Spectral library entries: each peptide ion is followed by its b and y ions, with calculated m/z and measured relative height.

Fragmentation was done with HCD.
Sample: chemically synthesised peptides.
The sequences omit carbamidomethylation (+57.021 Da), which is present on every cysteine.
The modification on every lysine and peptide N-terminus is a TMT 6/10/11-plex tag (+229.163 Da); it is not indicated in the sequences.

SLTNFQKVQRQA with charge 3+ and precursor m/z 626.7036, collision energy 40
218.114 11 y2
317.202 4 b1
374.215 38 y3
479.803 7 y6^2+
502.273 31 y4
531.334 60 b3
543.833 9 y7^2+
601.342 33 y5
617.367 33 y8^2+
639.385 98 b7^2+
645.377 100 b4
674.388 18 y9^2+
688.919 31 b8^2+
752.948 31 b9^2+
792.445 20 b5
920.504 20 b6
958.600 11 y6
1086.658 9 y7
1233.727 7 y8
1347.769 9 y9

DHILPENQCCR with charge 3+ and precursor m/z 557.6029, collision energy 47
175.119 7 y1
241.632 8 b2^2+
298.174 1 b3^2+
335.150 4 y2
345.197 52 b1
482.256 100 b2
495.180 4 y3
595.340 13 b3
623.239 4 y4
708.424 2 b4
737.282 10 y5
866.324 8 y6
963.377 12 y7

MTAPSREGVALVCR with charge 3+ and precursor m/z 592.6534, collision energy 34
175.119 100 y1
437.244 50 b6^2+
533.295 75 b3
547.302 25 y4
615.329 50 b10^2+
618.339 75 y5
671.871 100 b11^2+
708.375 50 y13^2+
721.405 75 b12^2+
774.429 50 y7
801.421 50 b13^2+
903.472 25 y8

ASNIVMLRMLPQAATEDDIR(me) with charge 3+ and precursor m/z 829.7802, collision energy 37
189.135 47 y1
301.207 10 b1
302.219 100 y2
388.239 4 b2
417.246 14 y3
502.282 9 b3
532.273 4 y4
557.834 4 b8^2+
565.278 3 y10^2+
615.366 15 b4
623.354 5 b9^2+
679.896 8 b10^2+
714.435 15 b5
792.452 7 b12^2+
827.970 8 b13^2+
845.475 14 b6
863.489 5 b14^2+
904.437 7 y8
958.559 6 b7
978.534 8 b16^2+
993.529 3 y17^2+
1036.047 11 b17^2+
1050.551 3 y18^2+
1093.561 32 b18^2+
1094.067 13 y19^2+
1129.548 19 y10
1150.103 3 b19^2+
1242.632 8 y11

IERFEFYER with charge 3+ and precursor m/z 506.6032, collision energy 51
175.119 100 y1
304.162 13 y2
314.703 26 b3^2+
343.254 53 b1
388.237 3 b4^2+
452.758 17 b5^2+
467.225 18 y3
472.297 41 b2
523.756 1 y7^2+
526.292 1 b6^2+
588.278 2 y8^2+
614.293 21 y4
743.336 9 y5
890.404 8 y6

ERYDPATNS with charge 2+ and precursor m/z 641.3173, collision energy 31
220.093 4 y2
321.140 5 y3
397.206 100 b4^2+
481.251 8 b6^2+
489.230 32 y5
515.314 3 b2
531.775 6 b7^2+
588.796 15 b8^2+
793.404 65 b4
961.494 9 b6
1062.542 4 b7

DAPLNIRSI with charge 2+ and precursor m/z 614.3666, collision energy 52
132.102 5 y1
219.134 5 y2
345.197 80 b1
375.235 9 y3
416.234 100 b2
488.319 3 y4
513.287 22 b3
602.362 3 y5
626.371 18 b4
740.414 12 b5
812.499 2 y7
853.498 1 b6
883.536 6 y8